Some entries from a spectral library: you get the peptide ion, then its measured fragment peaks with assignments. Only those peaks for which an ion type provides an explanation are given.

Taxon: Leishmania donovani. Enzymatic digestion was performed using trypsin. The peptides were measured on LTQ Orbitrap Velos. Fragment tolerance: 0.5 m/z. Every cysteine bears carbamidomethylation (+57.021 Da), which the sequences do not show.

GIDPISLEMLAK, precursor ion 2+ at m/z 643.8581
218.2 [5] <y2>
286.2 [29] <b3>
331.4 [5] <y3>
383.3 [4] <b4>
462.4 [14] <y4>
468.3 [8] <a5>
496.4 [10] <b5>
501.5 [9] <y9^2>
558.9 [12] <y10^2>
583.3 [9] <b6>
591.4 [33] <y5>
592.3 [4] <y5 isotope>
678.4 [5] <b7-H2O>
696.4 [13] <b7>
704.5 [23] <y6>
791.5 [64] <y7>
904.6 [9] <y8>
956.6 [4] <b9>
1001.6 [100] <y9>
1069.6 [5] <b10>
1116.7 [88] <y10>
1140.7 [4] <b11>
Probability correct: 99%

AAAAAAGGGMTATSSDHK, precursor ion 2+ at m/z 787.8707
257.3 [8] <a4>
285.2 [24] <b4>
356.0 [22] <b5>
399.3 [11] <y3 or a6>
466.4 [19] <b7-H2O>
573.3 [7] <y5>
681.4 [11] <y15^2>
711.3 [8] <b10-H2O>
727.4 [21] <y7-H2O>
745.6 [23] <y7>
883.4 [13] <b12-H2O>
1016.6 [11] <y10-H2O>
1034.5 [27] <y10>
1089.5 [10] <b14>
1091.6 [23] <y11>
1130.6 [11] <y12-H2O>
1148.6 [100] <y12>
1219.5 [32] <y13>
1290.4 [20] <y14>
Probability correct: 99%

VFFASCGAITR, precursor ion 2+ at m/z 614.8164
219.2 [43] <a2>
247.1 [53] <b2>
276.1 [34] <y2>
394.1 [30] <b3>
460.3 [30] <y4>
677.5 [39] <y6>
764.4 [79] <y7>
835.5 [47] <y8>
982.5 [100] <y9>
1054.4 [31] <b10>
Probability correct: 99%